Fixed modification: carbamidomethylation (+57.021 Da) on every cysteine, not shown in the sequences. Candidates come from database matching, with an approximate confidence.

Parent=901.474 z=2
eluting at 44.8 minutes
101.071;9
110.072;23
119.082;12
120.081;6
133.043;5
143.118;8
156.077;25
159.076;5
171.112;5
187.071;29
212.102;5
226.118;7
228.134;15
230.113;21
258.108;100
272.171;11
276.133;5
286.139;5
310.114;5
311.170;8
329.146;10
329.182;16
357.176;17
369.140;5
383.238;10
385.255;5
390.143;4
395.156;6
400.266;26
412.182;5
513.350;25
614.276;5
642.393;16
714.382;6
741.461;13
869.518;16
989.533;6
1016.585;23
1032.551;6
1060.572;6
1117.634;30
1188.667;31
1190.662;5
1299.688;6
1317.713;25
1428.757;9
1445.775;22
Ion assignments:
101.071: immonium Q
120.081: immonium F
143.118: int AV-CO
159.076: a2
171.112: int AV
187.071: b2
228.134: int VQ
230.113: a3
258.108: b3
276.133: int FQ
286.139: int DAV
329.146: int QEA
329.182: a4
357.176: b4
383.238: y3-NH3
400.266: y3
513.350: y4
614.276: b6
642.393: y5
714.382: y12-H2O²⁺
741.461: y6
869.518: y7
1016.585: y8
1117.634: y9
1188.667: y10
1317.713: y11
1428.757: y12-NH3
1445.775: y12
Peptide matches:
1. ADAVQEATFQVELPRK (0.99)
Modified residues: none; Chemical formula: C79H128N22O26; Backbone bonds with an ion: 12 of 15; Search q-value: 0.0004; Residues whose order the peaks leave open: A1-D2, P14-K16

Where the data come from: The sample derives from Mus musculus. Conditions of this sample: strain: CD1; material: plasma; extract: heparin-bound fraction; health: normal pancreas. Proteins were digested with trypsin. Instrument = Q Exactive.